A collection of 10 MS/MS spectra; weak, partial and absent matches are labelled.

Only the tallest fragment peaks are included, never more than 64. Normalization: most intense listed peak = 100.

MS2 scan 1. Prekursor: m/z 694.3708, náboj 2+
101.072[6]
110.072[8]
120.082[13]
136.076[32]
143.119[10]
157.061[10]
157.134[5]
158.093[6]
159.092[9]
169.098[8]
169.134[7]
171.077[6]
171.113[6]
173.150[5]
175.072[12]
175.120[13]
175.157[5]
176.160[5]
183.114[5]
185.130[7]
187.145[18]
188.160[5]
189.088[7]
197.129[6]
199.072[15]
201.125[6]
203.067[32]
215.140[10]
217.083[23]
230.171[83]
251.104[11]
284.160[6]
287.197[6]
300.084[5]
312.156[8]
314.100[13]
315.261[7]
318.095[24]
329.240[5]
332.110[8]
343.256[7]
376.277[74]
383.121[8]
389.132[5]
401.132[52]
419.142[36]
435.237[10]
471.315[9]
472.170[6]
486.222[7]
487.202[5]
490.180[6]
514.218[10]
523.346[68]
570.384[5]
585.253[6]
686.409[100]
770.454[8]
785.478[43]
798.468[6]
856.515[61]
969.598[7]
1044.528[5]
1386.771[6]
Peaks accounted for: 376.277 [y1 +K[TMT6plex]], 523.346 [y2 +F], 686.409 [y3 +Y], 785.478 [y4 +V], 856.515 [y5 +A], 969.598 [y6 +I], 203.067 [b2 +SD], 318.095 [b3 +D], 419.142 [b4 +T], 300.084 [b3-H2O], 401.132 [b4-H2O], 514.218 [b5-H2O], 585.253 [b6-H2O], 175.072 [a2], 143.119 [internal AV-CO], 157.134 [internal IA-CO], 171.113 [internal AV], 185.130 [internal IA], 187.145 [internal TI-CO], 189.088 [internal DT-CO], 197.129 [internal TI-H2O], 199.072 [internal DT-H2O], 215.140 [internal TI], 217.083 [internal DT], 314.100 [internal DDT-H2O], 332.110 [internal DDT], 120.082 [imm(F)], 136.076 [imm(Y)], 230.171 [tag ion]
Top hit: SDDTIAVYFK[TMT6plex]
Confidence: 99%
Protein: Hypothetical lipoprotein (H16_B2304, Q0JYT8)
Precursor neutral mass: 1386.727 Da

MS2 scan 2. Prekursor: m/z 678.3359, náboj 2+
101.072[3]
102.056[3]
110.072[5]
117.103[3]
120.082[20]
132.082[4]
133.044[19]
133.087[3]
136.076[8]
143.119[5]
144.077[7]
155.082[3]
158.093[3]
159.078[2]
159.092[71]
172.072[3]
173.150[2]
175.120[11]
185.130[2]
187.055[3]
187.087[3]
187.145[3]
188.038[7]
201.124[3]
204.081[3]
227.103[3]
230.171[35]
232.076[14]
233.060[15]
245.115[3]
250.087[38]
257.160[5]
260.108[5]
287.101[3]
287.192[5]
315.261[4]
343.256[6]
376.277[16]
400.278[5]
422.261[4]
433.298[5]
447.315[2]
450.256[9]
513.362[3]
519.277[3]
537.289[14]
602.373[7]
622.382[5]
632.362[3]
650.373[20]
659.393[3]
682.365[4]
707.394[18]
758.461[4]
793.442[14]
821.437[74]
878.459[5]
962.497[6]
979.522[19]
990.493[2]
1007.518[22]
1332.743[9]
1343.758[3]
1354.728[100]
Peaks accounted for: 250.087 [y2 +C[Carbamidomethyl]A], 287.192 [b1 +[TMT6plex]-G], 450.256 [b2 +Y], 537.289 [b3 +S], 650.373 [b4 +L], 707.394 [b5 +G], 821.437 [b6 +N], 1007.518 [b7 +W], 232.076 [y2-H2O], 519.277 [b3-H2O], 632.362 [b4-H2O], 990.493 [b7-NH3], 422.261 [a2], 622.382 [a4], 793.442 [a6], 979.522 [a7], 144.077 [internal GN-CO], 172.072 [internal GN], 201.124 [internal SL], 260.108 [internal VC[Carbamidomethyl]], 133.044 [imm(C(cam))], 136.076 [imm(Y)], 159.092 [imm(W)], 230.171 [tag ion]
Top hit: [TMT6plex]-GYSLGNWVC[Carbamidomethyl]A
Confidence: 99%
Protein: Lysozyme C (LYZ, P00698)
Precursor neutral mass: 1354.657 Da

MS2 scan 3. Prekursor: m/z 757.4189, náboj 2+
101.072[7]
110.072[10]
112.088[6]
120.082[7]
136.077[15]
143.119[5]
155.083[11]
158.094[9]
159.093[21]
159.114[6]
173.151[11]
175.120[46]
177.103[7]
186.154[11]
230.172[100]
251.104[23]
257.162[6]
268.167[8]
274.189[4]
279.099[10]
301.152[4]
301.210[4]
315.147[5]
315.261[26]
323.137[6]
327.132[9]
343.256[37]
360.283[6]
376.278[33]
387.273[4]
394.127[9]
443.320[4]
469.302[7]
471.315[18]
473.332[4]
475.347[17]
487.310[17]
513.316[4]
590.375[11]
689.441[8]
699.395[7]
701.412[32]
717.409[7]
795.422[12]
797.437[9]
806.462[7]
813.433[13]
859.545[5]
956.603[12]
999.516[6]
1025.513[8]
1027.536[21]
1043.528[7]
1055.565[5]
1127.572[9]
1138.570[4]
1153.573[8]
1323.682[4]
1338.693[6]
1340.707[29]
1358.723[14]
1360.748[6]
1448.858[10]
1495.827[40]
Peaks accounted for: 175.120 [y1 +R], 274.189 [y2 +V], 387.273 [y3 +I], 701.412 [y5 +WQ], 1043.528 [y9], 343.256 [b1 +[TMT6plex]-L], 471.315 [b2 +Q], 813.433 [b6], 999.516 [b7 +W], 1127.572 [b8 +Q], 158.094 [y1-NH3], 257.162 [y2-NH3], 1025.513 [y9-H2O], 1153.573 [y10-H2O], 795.422 [b6-H2O], 315.261 [a1], 443.320 [a2], 101.072 [imm(Q)], 112.088 [imm(R-NH3)], 159.093 [imm(W)], 230.172 [tag ion]
Top hit: [TMT6plex]-LQP[Oxidation]GGDWQIVR
Confidence: 65%
Precursor neutral mass: 1512.823 Da

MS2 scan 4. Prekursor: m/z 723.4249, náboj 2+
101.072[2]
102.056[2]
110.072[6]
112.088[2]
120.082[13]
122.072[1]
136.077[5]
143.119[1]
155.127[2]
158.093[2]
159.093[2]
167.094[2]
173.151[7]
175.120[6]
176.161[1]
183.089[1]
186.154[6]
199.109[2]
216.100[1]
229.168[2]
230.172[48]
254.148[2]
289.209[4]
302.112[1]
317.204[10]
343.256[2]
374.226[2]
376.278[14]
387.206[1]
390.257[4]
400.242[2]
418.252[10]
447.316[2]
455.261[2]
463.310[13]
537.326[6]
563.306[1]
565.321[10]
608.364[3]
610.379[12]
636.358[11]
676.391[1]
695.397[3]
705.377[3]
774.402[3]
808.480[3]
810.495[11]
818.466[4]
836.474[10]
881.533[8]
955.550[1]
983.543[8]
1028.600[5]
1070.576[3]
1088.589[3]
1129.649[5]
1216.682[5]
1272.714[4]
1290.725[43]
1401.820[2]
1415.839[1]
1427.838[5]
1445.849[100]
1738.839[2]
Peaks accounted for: 376.278 [y1 +K[TMT6plex]], 463.310 [y2 +S], 610.379 [y3 +F], 810.495 [y5 +SL], 881.533 [y6 +A], 1028.600 [y7 +F], 1129.649 [y8 +T], 317.204 [b1 +[TMT6plex]-S], 418.252 [b2 +T], 565.321 [b3 +F], 636.358 [b4 +A], 836.474 [b6 +SL], 983.543 [b7 +F], 1070.576 [b8 +S], 400.242 [b2-H2O], 705.377 [b5-H2O], 818.466 [b6-H2O], 289.209 [a1], 390.257 [a2], 537.326 [a3], 608.364 [a4], 808.480 [a6], 955.550 [a7], 1445.849 [precursor], 120.082 [imm(F)], 230.172 [tag ion]
Top hit: [TMT6plex]-STFASLFSK[TMT6plex]
Confidence: 99%
Protein: Aconitate hydratase (acnA, Q0K8F1)
Precursor neutral mass: 1444.835 Da

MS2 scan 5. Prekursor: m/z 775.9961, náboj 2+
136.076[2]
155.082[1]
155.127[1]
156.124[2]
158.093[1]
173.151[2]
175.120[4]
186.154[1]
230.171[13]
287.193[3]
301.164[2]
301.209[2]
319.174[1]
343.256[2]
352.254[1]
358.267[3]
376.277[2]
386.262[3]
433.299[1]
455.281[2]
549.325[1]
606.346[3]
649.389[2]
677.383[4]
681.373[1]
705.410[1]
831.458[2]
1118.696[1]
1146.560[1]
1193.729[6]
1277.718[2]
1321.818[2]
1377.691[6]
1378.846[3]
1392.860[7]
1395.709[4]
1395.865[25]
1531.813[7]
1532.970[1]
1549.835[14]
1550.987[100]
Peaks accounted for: 376.277 [y1 +K[TMT6plex]], 433.299 [y2 +G], 681.373 [y4 +PE[Cation:Na]], 301.209 [b1 +[TMT6plex]-A], 1118.696 [b6], 358.267 [y1-H2O], 1550.987 [precursor], 230.171 [tag ion]
Top hit: [TMT6plex]-AVLK[TMT6plex]PEGK[TMT6plex] and a sodium ion in place of a proton (+21.982 Da), position not fixed by the fragments
Confidence: 40%
Precursor neutral mass: 1549.978 Da

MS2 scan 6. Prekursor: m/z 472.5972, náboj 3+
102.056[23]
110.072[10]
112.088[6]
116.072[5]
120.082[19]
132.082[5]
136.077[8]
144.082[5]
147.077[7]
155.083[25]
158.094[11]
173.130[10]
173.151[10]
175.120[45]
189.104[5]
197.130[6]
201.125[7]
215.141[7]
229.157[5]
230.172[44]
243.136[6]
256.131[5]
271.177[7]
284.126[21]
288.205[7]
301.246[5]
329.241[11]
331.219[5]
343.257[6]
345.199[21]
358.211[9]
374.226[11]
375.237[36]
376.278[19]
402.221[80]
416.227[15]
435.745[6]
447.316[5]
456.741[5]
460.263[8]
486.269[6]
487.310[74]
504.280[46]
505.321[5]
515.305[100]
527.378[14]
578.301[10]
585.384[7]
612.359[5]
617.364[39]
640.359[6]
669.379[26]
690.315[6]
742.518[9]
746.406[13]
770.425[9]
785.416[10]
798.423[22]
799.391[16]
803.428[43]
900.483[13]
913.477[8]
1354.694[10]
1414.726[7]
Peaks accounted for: 175.120 [y1 +R], 288.205 [y2 +I], 375.237 [y3 +S], 504.280 [y4 +E], 617.364 [y5 +L], 746.406 [y6 +E], 803.428 [y7 +G], 900.483 [y8 +P], 345.199 [b1 +[TMT6plex]-D], 402.221 [b2 +G], 515.305 [b3 +L], 612.359 [b4 +P], 669.379 [b5 +G], 798.423 [b6 +E], 158.094 [y1-NH3], 271.177 [y2-NH3], 358.211 [y3-NH3], 486.269 [y4-H2O], 785.416 [y7-H2O], 374.226 [a2], 487.310 [a3], 770.425 [a6], 155.083 [internal PG], 173.130 [internal SI-CO], 201.125 [internal SI], 215.141 [internal EL-CO], 243.136 [internal EL], 284.126 [internal PGE], 102.056 [imm(E)], 112.088 [imm(R-NH3)], 230.172 [tag ion]
Top hit: [TMT6plex]-DGLPGELESIR with an M+1 precursor
Confidence: 99%
Protein: Uncharacterized protein (H16_A0992, Q0KCY6)
Precursor neutral mass: 1414.770 Da (M+1 peak)

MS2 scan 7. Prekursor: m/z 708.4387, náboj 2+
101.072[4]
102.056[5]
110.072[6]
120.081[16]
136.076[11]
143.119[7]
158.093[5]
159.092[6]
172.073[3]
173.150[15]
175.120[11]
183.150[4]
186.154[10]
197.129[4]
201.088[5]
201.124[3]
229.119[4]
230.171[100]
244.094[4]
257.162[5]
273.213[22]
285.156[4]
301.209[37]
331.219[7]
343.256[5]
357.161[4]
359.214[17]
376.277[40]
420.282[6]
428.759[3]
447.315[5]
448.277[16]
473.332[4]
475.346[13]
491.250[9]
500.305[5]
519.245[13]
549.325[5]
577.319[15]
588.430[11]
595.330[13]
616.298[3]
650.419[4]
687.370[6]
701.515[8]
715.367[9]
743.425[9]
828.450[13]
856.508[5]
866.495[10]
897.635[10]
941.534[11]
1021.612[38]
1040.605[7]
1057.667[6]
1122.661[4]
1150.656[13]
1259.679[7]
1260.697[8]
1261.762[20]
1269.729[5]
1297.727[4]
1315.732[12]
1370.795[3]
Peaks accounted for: 376.277 [y1 +K[TMT6plex]], 475.346 [y2 +V], 588.430 [y3 +L], 701.515 [y4 +L], 897.635 [y6 +PV], 1057.667 [y7 +C[Carbamidomethyl]], 359.214 [b1 +[TMT6plex]-E], 519.245 [b2 +C[Carbamidomethyl]], 616.298 [b3 +P], 715.367 [b4 +V], 828.450 [b5 +L], 941.534 [b6 +L], 1040.605 [b7 +V], 331.219 [a1], 491.250 [a2], 687.370 [a4], 357.161 [internal C[Carbamidomethyl]PV], 102.056 [imm(E)], 230.171 [tag ion]
Top hit: [TMT6plex]-EC[Carbamidomethyl]PVLLVK[TMT6plex]
Confidence: 99%
Precursor neutral mass: 1414.863 Da

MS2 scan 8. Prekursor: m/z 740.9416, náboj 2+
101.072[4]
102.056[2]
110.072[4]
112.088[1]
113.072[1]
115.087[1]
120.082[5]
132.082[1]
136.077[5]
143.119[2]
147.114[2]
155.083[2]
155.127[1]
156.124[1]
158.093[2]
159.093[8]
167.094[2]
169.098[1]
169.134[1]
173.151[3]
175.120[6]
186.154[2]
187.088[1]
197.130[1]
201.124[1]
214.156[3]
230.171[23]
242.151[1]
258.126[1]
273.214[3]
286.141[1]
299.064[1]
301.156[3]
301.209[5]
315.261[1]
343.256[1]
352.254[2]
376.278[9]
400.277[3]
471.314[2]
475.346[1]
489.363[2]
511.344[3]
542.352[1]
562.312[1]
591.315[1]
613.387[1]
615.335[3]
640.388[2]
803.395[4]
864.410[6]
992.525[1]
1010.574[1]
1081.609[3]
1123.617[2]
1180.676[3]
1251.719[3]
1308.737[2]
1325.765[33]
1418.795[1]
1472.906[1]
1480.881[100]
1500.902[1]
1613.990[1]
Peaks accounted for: 376.278 [y1 +K[TMT6plex]], 489.363 [y2 +L], 640.388 [y3 +E[Cation:Na]], 1010.574 [y7], 1081.609 [y8 +A], 1180.676 [y9 +V], 301.209 [b1 +[TMT6plex]-A], 400.277 [b2 +V], 471.314 [b3 +A], 542.352 [b4 +A], 613.387 [b5 +A], 992.525 [b8 +VEE[Cation:Na]], 273.214 [a1], 1480.881 [precursor], 102.056 [imm(E)], 230.171 [tag ion]
Top hit: [TMT6plex]-AVAAAVEELK[TMT6plex] + a sodium ion in place of a proton (+21.982 Da) (site open)
Confidence: 40%
Precursor neutral mass: 1479.869 Da

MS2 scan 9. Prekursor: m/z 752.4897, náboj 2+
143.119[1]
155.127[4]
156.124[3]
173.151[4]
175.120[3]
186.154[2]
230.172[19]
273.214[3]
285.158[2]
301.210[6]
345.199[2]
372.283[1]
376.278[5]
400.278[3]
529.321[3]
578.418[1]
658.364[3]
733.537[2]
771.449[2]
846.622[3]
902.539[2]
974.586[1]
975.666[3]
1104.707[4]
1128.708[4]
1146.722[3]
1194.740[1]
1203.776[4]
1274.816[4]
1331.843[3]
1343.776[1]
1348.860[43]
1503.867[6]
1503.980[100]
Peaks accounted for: 376.278 [y1 +K[TMT6plex]], 733.537 [y2 +K[TMT6plex]], 846.622 [y3 +L], 975.666 [y4 +E], 1104.707 [y5 +E], 1203.776 [y6 +V], 301.210 [b1 +[TMT6plex]-A], 400.278 [b2 +V], 529.321 [b3 +E], 658.364 [b4 +E], 771.449 [b5 +L], 1128.708 [b6 +K[TMT6plex]], 273.214 [a1], 372.283 [a2], 1503.980 [precursor], 230.172 [tag ion]
Top hit: [TMT6plex]-AVEELK[TMT6plex]K[TMT6plex]
Confidence: 99%
Protein: Chaperonin GroEL (groEL, Q0KDR7)
Precursor neutral mass: 1502.965 Da

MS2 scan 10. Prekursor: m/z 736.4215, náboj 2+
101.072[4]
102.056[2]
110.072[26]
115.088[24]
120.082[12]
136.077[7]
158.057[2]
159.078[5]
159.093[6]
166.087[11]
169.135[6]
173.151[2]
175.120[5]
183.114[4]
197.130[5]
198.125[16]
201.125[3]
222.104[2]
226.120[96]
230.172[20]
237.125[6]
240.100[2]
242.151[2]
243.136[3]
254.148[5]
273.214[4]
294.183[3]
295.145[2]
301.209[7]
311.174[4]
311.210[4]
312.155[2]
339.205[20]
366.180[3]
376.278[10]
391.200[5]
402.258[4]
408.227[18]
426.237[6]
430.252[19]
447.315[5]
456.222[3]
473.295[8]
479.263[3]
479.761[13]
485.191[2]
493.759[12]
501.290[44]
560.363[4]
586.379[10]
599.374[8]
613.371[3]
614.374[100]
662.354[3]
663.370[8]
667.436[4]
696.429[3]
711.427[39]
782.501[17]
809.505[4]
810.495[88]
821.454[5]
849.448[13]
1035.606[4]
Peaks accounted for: 166.087 [y1 +F], 237.125 [y2 +A], 662.354 [y6], 301.209 [b1 +[TMT6plex]-A], 430.252 [b2 +E], 501.290 [b3 +A], 614.374 [b4 +L], 711.427 [b5 +P], 810.495 [b6 +V], 1035.606 [b8 +PQ], 273.214 [a1], 402.258 [a2], 473.295 [a3], 586.379 [a4], 782.501 [a6], 159.078 [internal SA], 169.135 [internal PV-CO], 183.114 [internal LS-H2O], 197.130 [internal PV], 198.125 [internal PQ-CO], 201.125 [internal LS], 226.120 [internal PQ], 242.151 [internal QL], 294.183 [internal PVP], 339.205 [internal PQL], 426.237 [internal PQLS], 101.072 [imm(Q)], 102.056 [imm(E)], 120.082 [imm(F)], 230.172 [tag ion]
Top hit: [TMT6plex]-AEALPVPQLSAF
Confidence: 99%
Protein: Pyruvate dehydrogenase E1 component (pdhA, Q59097)
Precursor neutral mass: 1470.828 Da

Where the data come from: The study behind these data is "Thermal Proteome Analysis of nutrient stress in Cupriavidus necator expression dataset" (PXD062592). Taxon: Cupriavidus necator H16. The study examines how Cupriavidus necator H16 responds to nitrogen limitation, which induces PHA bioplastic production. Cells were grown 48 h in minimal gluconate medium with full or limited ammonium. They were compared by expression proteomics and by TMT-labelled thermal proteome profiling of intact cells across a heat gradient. The protein sample was treated with trypsin for digestion. Acquired on Q Exactive. Fragments with a clear isotope pattern were recalculated as singly charged ions.